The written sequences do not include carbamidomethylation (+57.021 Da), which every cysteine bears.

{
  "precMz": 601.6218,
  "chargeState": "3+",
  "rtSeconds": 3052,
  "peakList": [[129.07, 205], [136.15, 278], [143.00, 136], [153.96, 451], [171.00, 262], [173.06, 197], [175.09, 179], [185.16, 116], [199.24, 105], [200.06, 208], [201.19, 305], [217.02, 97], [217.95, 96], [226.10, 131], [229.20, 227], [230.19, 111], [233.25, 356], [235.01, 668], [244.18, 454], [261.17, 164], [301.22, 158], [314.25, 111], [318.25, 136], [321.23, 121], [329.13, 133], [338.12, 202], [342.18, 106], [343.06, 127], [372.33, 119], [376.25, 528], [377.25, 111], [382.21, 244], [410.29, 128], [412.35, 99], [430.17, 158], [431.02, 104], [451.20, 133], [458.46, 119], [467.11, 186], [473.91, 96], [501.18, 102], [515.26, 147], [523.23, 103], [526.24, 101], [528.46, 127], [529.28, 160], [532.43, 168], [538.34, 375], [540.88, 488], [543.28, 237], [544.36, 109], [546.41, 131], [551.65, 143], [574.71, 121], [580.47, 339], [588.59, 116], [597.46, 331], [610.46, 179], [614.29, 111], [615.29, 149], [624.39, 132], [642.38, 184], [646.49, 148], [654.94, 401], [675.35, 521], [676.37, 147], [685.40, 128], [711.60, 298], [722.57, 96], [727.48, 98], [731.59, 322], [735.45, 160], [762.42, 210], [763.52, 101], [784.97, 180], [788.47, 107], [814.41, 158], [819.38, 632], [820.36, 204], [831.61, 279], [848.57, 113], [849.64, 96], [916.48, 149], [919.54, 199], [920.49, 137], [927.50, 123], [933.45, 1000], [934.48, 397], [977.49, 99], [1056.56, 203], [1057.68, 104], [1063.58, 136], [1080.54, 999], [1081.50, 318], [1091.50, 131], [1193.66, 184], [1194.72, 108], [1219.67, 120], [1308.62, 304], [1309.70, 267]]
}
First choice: SM(ox)FLDLFNGSHSYLR, firm
Calculated monoisotopic mass: 1801.8458 Da | Precursor mass error: -1.2 ppm | Share of listed intensity explained: 44% | Bonds covered: 12 of 14 | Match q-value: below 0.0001 | Observed mass: 1801.844 Da | Order not shown by the fragments: S1-M2, Y13-L14
Assignments: 933.45 [y8] | 1080.54 [y9] | 235.01 [b2] | 819.38 [y7] | 675.35 [y5] | 540.88 [y9++] | 654.94 [y11++] | 934.48 [y8 isotope] | 538.34 [y4] | 597.46 [y10++] | 1081.50 [y9 isotope] | 1308.62 [y11] | 711.60 [y12++] | 136.15 [immonium Y] | 1309.70 [y11 isotope] | 382.21 [b3] | 762.42 [y6] | 820.36 [y7 isotope] | 1193.66 [y10] | 784.97 [y13++] | 175.09 [y1] | 676.37 [y5 isotope] | 451.20 [y3] | 624.39 [b11-H2O++] | 410.29 [y7++] | 1194.72 [y10 isotope] | 763.52 [y6 isotope] | 217.02 [b2-H2O]

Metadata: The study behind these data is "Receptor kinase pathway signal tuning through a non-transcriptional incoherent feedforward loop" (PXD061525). The sample comes from Arabidopsis thaliana. Experimental condition: treatment: CLE45 peptide; material: roots; dose: 20 nM; time: 3 h treatment; extract: anti-GFP immunoprecipitate, gel lane 15-250 kDa. Protease used: trypsin. Measurements were performed with Orbitrap Fusion as the instrument. The fragment scans are low resolution (about ±0.5 m/z).